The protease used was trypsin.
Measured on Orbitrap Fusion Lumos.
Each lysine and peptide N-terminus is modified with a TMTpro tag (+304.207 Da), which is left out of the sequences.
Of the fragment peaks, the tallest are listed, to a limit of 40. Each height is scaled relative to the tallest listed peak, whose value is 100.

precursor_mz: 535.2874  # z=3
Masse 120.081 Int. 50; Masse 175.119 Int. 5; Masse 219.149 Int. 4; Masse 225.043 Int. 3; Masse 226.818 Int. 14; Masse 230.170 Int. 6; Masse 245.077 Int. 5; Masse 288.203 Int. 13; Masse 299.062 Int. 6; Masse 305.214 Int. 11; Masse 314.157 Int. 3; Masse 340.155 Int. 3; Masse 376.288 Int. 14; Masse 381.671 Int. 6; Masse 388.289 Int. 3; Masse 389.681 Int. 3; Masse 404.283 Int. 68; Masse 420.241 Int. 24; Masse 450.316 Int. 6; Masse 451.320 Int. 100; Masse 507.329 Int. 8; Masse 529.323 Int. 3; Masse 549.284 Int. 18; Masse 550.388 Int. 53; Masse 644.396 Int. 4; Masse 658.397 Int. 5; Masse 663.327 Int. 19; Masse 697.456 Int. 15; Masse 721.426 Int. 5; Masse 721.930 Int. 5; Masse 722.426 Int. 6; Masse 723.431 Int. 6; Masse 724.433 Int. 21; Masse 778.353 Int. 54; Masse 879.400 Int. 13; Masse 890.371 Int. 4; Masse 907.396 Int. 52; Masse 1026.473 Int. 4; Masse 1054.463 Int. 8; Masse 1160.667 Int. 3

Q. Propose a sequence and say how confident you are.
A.
- DENDEFVK (prob. 99%)

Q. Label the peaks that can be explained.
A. {"Imm-F": 120.081, "internal-DE": 245.077, "tag ion": 305.214, "b(1)": 420.241, "y(1)": 451.320, "b(2)": 549.284, "y(2)": 550.388, "b(3)": 663.327, "y(3)": 697.456, "b(4)": 778.353, "a(5)": 879.400, "b(5)-17": 890.371, "b(5)": 907.396, "a(6)": 1026.473, "b(6)": 1054.463}

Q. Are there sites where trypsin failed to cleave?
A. No, none.